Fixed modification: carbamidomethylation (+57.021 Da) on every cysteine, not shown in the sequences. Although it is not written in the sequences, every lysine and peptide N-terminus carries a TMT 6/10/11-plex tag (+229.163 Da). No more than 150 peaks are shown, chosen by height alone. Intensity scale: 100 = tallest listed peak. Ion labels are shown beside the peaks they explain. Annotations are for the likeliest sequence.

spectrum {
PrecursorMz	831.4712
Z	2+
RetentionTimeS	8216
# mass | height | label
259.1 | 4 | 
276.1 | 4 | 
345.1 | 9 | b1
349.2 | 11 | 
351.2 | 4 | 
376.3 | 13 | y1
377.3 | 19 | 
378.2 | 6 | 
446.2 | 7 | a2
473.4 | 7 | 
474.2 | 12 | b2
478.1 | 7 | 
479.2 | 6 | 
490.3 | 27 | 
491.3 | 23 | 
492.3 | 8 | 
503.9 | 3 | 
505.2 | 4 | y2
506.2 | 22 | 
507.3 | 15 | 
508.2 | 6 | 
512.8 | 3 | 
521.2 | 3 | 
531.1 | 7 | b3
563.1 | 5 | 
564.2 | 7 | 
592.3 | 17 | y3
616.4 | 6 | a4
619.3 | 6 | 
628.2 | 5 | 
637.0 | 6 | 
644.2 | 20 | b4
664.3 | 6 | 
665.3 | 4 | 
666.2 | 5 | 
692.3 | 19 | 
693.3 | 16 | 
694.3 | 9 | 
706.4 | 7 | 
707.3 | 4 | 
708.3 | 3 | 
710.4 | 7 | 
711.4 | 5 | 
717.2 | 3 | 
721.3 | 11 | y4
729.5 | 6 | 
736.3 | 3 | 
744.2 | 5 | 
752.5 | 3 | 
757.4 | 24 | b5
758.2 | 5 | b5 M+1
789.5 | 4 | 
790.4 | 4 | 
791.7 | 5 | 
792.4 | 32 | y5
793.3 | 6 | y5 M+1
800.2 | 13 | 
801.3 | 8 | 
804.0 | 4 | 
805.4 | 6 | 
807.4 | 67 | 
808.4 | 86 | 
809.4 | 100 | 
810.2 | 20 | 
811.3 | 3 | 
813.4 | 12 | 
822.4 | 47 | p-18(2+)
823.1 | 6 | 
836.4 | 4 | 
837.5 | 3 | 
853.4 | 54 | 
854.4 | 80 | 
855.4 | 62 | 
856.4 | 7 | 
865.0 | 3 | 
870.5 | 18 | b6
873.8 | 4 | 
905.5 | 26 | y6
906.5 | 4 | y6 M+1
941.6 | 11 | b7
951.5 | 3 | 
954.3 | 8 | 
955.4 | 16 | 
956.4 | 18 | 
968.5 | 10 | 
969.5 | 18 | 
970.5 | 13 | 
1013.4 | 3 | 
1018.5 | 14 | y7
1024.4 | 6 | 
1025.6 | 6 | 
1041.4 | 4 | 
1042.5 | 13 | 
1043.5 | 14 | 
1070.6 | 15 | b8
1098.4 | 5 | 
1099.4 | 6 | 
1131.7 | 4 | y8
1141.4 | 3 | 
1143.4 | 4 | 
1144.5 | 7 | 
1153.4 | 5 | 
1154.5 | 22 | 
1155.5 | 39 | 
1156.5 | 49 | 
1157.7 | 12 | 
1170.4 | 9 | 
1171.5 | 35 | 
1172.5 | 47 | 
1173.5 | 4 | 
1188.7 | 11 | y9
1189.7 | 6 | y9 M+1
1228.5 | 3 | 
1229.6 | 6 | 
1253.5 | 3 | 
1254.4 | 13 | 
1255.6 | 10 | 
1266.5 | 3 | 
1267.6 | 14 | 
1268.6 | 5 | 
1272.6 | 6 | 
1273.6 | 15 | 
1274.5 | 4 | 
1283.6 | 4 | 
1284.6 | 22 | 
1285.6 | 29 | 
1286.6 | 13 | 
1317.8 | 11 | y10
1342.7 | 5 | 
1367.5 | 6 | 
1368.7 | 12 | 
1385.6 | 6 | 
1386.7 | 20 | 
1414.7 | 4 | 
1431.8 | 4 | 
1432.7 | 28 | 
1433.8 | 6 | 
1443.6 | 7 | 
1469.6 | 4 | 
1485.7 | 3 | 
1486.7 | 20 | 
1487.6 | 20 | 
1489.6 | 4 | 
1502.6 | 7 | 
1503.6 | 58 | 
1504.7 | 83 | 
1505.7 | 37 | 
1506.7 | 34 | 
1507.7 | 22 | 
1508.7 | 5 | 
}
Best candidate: DEGLLLAESEK, probability 0.90
Mass error: -0.6 ppm | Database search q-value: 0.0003 | Residues the ladder does not order: none

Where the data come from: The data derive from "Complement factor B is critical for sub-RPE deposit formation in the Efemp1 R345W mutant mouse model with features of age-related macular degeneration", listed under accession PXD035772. Sample source (organism): Mus musculus. The protease here was trypsin. Recorded with CID fragmentation (instrument: Orbitrap Fusion Lumos). MS2 resolution: low (0.5 m/z tolerance).